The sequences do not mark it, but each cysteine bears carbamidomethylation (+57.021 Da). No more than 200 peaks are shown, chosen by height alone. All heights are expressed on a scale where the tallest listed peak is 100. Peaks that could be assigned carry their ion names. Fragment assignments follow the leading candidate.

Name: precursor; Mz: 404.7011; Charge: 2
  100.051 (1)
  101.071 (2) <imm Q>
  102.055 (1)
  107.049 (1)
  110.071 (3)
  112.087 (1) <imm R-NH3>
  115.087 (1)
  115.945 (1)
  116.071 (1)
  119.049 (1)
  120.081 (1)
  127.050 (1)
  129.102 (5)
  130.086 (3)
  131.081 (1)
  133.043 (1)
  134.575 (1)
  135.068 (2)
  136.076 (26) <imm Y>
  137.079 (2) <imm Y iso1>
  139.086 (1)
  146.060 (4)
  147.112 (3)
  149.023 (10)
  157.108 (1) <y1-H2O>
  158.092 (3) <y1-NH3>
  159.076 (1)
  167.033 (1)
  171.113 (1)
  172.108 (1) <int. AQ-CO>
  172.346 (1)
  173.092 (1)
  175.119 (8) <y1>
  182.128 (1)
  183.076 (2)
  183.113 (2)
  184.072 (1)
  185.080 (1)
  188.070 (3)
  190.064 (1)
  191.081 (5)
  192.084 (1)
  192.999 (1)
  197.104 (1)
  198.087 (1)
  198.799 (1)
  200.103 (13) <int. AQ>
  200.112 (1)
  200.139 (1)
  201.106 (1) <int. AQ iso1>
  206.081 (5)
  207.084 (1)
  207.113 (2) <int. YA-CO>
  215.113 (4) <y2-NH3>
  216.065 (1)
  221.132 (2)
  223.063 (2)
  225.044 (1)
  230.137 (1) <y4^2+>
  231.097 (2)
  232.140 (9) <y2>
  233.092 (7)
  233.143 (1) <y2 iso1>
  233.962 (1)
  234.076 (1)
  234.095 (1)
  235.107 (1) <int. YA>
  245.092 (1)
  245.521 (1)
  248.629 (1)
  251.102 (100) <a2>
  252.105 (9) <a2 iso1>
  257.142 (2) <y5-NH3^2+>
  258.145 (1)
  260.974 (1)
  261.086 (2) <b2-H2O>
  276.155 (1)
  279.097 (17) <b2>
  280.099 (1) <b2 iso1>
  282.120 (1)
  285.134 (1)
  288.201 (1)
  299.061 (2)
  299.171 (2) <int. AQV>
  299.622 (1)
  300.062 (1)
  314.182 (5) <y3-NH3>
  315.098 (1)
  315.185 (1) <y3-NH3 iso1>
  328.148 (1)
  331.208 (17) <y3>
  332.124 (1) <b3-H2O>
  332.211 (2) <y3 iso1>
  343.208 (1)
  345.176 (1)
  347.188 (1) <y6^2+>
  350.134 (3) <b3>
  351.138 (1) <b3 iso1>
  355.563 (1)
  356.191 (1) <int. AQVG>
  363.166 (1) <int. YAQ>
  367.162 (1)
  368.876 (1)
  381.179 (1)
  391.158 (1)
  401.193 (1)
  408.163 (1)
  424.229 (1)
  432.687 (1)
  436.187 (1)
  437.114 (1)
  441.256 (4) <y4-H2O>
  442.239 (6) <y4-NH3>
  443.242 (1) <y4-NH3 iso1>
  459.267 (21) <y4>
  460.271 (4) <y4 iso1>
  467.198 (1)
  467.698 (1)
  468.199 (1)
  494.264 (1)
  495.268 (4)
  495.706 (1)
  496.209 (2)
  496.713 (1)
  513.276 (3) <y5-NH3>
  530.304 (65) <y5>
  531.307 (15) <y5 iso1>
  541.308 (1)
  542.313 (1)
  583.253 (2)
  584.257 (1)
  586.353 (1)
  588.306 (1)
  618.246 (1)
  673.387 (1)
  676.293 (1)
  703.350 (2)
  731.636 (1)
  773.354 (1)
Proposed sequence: DYAQVGR (prob. 99%)
PTMs: none
Molecular formula: C34H53N11O12
Calculated mass: 807.3875 Da
Mass error: +0.2 ppm
Protein match: Haptoglobin (LOC100067869, F6XWM5)
Residues: 231-237
Protein's organism: Equus caballus
Observed mass: 807.388 Da

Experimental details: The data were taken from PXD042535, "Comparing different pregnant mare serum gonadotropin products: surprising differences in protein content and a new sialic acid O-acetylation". Organism: Equus caballus. The sample: material: pregnant mare serum gonadotropin product; product: company D. Digestion of the proteins employed trypsin. Instrument for these spectra: Q Exactive.